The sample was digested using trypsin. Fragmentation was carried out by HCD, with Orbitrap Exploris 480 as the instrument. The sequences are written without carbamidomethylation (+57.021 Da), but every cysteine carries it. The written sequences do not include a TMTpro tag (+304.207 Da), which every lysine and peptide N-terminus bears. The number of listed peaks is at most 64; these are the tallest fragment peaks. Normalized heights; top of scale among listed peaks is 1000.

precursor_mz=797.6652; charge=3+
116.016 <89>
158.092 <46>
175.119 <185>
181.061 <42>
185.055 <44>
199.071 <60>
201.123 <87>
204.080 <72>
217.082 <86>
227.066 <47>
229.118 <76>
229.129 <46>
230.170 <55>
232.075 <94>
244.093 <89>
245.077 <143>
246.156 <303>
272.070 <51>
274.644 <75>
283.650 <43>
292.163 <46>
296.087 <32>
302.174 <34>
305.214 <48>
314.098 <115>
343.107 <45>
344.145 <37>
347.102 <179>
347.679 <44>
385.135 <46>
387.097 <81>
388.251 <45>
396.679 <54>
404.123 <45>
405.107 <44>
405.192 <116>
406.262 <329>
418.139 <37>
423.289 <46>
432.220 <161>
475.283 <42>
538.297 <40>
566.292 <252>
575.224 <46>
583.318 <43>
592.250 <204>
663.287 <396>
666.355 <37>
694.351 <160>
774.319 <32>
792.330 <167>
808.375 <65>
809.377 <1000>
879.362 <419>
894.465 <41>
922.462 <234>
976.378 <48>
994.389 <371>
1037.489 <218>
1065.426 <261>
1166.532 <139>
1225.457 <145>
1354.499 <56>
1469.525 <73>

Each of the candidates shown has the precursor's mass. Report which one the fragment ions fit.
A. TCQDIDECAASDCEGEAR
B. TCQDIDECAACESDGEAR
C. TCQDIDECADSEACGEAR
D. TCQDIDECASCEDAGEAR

Option C, TCQDIDECADSEACGEAR. Count of matched b and y ions: 15 for A, 15 for B, 19 for C and 15 for D.

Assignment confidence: secure
Fragment matches: 175.119 (y1), 246.156 (y2), 432.220 (y4), 592.250 (y5), 663.287 (y6), 792.330 (y7), 879.362 (y8), 994.389 (y9), 1065.426 (y10), 1225.457 (y11), 1354.499 (y12), 1469.525 (y13), 406.262 (b1), 566.292 (b2), 694.351 (b3), 809.377 (b4), 922.462 (b5), 1037.489 (b6), 1166.532 (b7), 158.092 (y1-NH3), 229.129 (y2-NH3), 575.224 (y5-NH3), 774.319 (y7-H2O), 976.378 (y9-H2O), 538.297 (a2), 666.355 (a3), 894.465 (a5), 199.071 (internal-SE-H2O), 201.123 (internal-DI-CO), 204.080 (internal-CA-CO), 217.082 (internal-SE), 227.066 (internal-DE-H2O), 229.118 (internal-DI), 232.075 (internal-CA), 244.093 (internal-QD), 245.077 (internal-DE), 344.145 (internal-DID), 347.102 (internal-CAD), 387.097 (internal-DEC-H2O), 404.123 (internal-CQD), 405.107 (internal-DEC), 418.139 (internal-EACG), 305.214 (cleaved tag)